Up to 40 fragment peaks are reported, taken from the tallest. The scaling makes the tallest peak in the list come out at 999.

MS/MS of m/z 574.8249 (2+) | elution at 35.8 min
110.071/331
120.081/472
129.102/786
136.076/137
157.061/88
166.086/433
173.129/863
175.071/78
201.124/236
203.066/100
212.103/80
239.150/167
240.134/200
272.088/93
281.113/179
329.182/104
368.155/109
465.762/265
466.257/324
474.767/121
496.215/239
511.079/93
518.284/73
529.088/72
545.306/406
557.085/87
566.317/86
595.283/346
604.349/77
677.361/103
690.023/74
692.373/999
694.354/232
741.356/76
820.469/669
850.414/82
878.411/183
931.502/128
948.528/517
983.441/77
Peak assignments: 545.31 y5, 692.37 y6 +F, 820.47 y7 +K, 948.53 y8 +Q, 474.77 y8^2, 201.12 b2 +SI, 329.18 b3 +Q, 604.35 b5 +KF, 931.50 y8-NH3, 465.76 y8-H2O^2, 466.26 y8-NH3^2, 173.13 a2, 566.32 precursor-NH3^2, 120.08 F immonium
Best candidate: SIQKFGERAL, fairly high
Chemical formula: C51H85N15O15; Precursor error: +0.3 ppm; Explained intensity: 54%; Source protein: Albumin (ALB, P02769); Location: 225-234; Organism: Bos taurus; Observed mass: 1147.635 Da
Likely interfering peptide: TEHQVVSSDF, 2+, precursor 574.76. Ions: 166.09 y1, 281.11 y2, 368.16 b3, 496.22 b4, 595.28 b5, 694.35 b6, 983.44 b9

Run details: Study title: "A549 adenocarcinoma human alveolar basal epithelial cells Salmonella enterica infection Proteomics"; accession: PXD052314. Species in the dataset: Escherichia coli and Homo sapiens. Sample details: strain: A549; material: cells. Digestion: none; peptides measured without protease treatment. The measurements used Orbitrap Exploris 480 as the mass spectrometer and HCD for fragmentation.